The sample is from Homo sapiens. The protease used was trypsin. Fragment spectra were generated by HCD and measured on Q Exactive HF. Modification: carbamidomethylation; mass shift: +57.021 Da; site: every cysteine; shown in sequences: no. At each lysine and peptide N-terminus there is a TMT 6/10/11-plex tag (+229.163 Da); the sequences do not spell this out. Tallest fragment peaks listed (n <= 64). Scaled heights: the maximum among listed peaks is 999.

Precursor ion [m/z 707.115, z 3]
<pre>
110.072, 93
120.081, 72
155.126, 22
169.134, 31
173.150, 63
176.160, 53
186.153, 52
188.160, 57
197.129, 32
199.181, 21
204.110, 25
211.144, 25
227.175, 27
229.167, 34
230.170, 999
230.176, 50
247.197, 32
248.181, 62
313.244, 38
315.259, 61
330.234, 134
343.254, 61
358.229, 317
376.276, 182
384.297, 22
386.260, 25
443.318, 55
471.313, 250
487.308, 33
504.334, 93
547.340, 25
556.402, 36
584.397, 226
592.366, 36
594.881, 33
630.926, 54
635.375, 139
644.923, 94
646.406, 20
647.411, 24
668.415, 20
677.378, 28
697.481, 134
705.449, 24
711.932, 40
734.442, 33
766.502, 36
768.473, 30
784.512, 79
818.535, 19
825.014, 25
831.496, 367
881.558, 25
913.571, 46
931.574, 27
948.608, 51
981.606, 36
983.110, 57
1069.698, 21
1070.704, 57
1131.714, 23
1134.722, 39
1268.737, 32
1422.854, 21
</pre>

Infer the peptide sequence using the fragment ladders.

With a charge of 3+, the precursor at m/z 707.115 amounts to 2118.323 Da as a neutral molecule.

y series | from C-terminus | start H2O + H+ (19.018):
y1 376.276: +357.258 = K(+229.16)
y2 504.334: +128.058 = Q
y3 635.375: +131.041 = M
y4 734.442: +99.067 = V
y5 831.496: +97.054 = P
y(n) 1422.854: +591.358 = a gap, not read here
MH+ exceeds the last y ion by 696.48, corresponding to a gap, not read here

For the b series, read from the N-terminus and start from a proton (1.007):
b1 358.229: +357.222 = Q with the terminal +229.16
b2 471.313: +113.084 = L/I
b3 584.397: +113.084 = L/I
b4 697.481: +113.084 = L/I
b5 784.512: +87.031 = S
b6 931.574: +147.062 = F

Joining the ladders at b 931.574 and y 831.496: 357.27 = K(+229.16)

With a calculated mass of 2118.321 Da, QLLLSFKPVMQK is the matched peptide. Note that the steps do not separate L from I.

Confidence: confident
Fragment assignments:
m/z 230.170: intact tag
m/z 831.496: y5
m/z 358.229: b1
m/z 471.313: b2
m/z 584.397: b3
m/z 376.276: y1
m/z 635.375: y3
m/z 330.234: a1
m/z 697.481: b4
m/z 644.923: b7++
m/z 504.334: y2
m/z 784.512: b5
m/z 120.081: Imm-F
m/z 443.318: a2
m/z 913.571: b6-H2O
m/z 711.932: y8++
m/z 766.502: b5-H2O
m/z 556.402: a3
m/z 592.366: int SFK
m/z 594.881: y6++
m/z 734.442: y4
m/z 487.308: y2-NH3
m/z 197.129: int PV
m/z 169.134: int PV-CO
m/z 768.473: y9++
m/z 931.574: b6
m/z 227.175: int LL
m/z 825.014: y10++
m/z 881.558: y11++
m/z 705.449: int LSFK
m/z 199.181: int LL-CO
m/z 1422.854: y8
m/z 668.415: y7++